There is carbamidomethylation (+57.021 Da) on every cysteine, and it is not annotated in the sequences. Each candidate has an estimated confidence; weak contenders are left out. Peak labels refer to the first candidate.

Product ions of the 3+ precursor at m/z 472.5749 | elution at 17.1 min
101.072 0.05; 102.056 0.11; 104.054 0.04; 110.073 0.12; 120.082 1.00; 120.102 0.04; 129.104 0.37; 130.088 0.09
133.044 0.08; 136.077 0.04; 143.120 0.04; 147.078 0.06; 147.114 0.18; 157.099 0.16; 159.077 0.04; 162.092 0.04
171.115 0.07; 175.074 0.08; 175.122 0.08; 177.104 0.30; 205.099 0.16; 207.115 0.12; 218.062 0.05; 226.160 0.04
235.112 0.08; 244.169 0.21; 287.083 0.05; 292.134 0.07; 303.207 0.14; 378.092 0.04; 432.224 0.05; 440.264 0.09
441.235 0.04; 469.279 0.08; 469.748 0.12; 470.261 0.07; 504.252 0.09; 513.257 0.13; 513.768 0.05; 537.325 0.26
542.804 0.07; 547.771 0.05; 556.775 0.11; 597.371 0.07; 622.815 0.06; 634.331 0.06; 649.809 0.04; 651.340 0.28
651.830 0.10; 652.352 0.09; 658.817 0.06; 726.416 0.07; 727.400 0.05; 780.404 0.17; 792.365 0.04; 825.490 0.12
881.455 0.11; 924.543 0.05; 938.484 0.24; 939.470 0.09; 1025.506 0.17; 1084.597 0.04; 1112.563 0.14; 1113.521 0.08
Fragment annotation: 147.114 = y1, 303.207 = y3, 440.264 = y4, 537.325 = y5, 780.404 = y7, 881.455 = y8, 441.235 = y8 2+, 938.484 = y9, 469.748 = y9 2+, 1025.506 = y10, 513.257 = y10 2+, 556.775 = y11 2+, 658.817 = y13 2+, 157.099 = b2, 1113.521 = b11, 130.088 = y1-NH3, 634.331 = y6-NH3, 432.224 = y8-H2O 2+, 504.252 = y10-H2O 2+, 547.771 = y11-H2O 2+, 649.809 = y13-H2O 2+, 129.104 = a2, 147.078 = int(SS-CO), 159.077 = int(GT), 175.074 = int(SS), 177.104 = int(GF-CO), 205.099 = int(GF), 207.115 = int(FS-CO), 235.112 = int(FS), 292.134 = int(GFS), 102.056 = imm(E), 110.073 = imm(H), 120.082 = imm(F)
Ranked matches: {"VGFSSGTENPHGVK": "confident"}
Mods: none
Matched intensity: 68%
Bond coverage: 11 of 13
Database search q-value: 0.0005
From protein: Prolyl 3-hydroxylase 1 (P3H1, Q32P28)
Protein positions: 649-662
Taxon: Homo sapiens
Cleavage: one end was not made by the enzyme
Residues whose order the peaks leave open: E8-N9, G12-V13

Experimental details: The sample was prepared from Homo sapiens. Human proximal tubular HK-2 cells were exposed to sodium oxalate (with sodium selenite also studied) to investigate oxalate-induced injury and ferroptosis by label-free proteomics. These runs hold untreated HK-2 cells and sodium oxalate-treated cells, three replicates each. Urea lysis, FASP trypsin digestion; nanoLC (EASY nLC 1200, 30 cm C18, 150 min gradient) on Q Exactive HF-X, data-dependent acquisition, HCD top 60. Sample conditions: strain: HK-2; material: cells. The proteins were cleaved with trypsin. Fragmentation method: HCD.